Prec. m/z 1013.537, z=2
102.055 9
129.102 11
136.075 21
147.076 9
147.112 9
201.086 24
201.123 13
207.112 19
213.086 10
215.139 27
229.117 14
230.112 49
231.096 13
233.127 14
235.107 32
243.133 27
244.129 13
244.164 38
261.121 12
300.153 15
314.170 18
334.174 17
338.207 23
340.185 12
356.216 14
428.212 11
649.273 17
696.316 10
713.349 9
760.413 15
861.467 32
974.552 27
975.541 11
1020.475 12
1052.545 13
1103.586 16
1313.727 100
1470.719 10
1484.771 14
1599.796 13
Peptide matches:
1. ELLADGNPLELTTSAGTVPK - 99%
Mods: none | Formula: C88H148N22O32 | Monoisotopic mass: 2025.0630 Da | Bond coverage: 11 of 19 | Source protein: Uncharacterized protein (GXM18_23150, A0ABX6JD93) | Residues: 30-49 | Taxon: Blautia producta | Measured neutral mass: 2025.059 Da | Stretches of unproven order: E1-L2, G6-N7, P8-L9, T13-V18
Fragment annotation: 102.055 = a1+, 129.102 = y1-H2O+, 147.112 = y1+, 201.123 = internal-TV, 215.139 = a2+, 230.112 = internal-AGT, 243.133 = b2+, 244.164 = y2+, 300.153 = internal-LAD, 338.207 = b3-H2O+, 340.185 = internal-PLE, 356.216 = b3+, 696.316 = b7-NH3+, 713.349 = b7+, 760.413 = y8+, 861.467 = y9+, 974.552 = y10+, 1103.586 = y11+, 1313.727 = y13+, 1484.771 = y15+, 1599.796 = y16+

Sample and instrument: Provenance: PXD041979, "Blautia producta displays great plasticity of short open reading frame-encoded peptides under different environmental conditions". Species: Blautia producta ATCC 27340 = DSM 2950. The proteins underwent trypsin digestion. Fragmentation technique: HCD.